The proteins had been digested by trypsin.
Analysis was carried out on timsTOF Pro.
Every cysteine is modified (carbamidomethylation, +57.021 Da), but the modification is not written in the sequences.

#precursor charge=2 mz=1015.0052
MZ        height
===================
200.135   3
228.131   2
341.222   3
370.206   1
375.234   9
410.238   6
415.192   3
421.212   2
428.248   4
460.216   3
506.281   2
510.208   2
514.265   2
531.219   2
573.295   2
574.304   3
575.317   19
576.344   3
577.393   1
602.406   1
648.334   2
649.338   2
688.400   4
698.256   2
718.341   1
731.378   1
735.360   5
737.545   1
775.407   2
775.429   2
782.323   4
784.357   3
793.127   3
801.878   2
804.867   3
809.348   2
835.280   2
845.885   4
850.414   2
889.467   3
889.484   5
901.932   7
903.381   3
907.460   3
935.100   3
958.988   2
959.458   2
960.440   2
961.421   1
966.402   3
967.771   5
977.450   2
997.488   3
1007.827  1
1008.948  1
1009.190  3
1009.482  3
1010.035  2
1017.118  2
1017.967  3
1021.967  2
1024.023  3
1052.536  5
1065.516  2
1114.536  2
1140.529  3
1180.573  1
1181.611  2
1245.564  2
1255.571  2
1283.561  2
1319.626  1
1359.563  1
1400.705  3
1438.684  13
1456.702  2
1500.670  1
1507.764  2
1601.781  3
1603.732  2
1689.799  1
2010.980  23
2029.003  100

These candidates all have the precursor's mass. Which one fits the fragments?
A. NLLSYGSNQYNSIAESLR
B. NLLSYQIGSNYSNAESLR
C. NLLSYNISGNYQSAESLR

Answer: A (NLLSYGSNQYNSIAESLR). Count of matched b and y ions: 16 for A, 9 for B and 7 for C.

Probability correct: 0.99
Fragment ions: 200.135 a2; 228.131 b2; 341.222 b3; 375.234 y3; 410.238 b4-H2O; 428.248 b4; 573.295 b5-H2O; 575.317 y5; 648.334 b6; 688.400 y6; 718.341 b7-NH3; 735.360 b7; 775.429 y7; 889.467 y8; 959.458 b9-H2O; 960.440 b9-NH3; 977.450 b9; 1052.536 y9; 1140.529 b10; 1180.573 y10; 1438.684 y13; 1601.781 y14; 2029.003 prec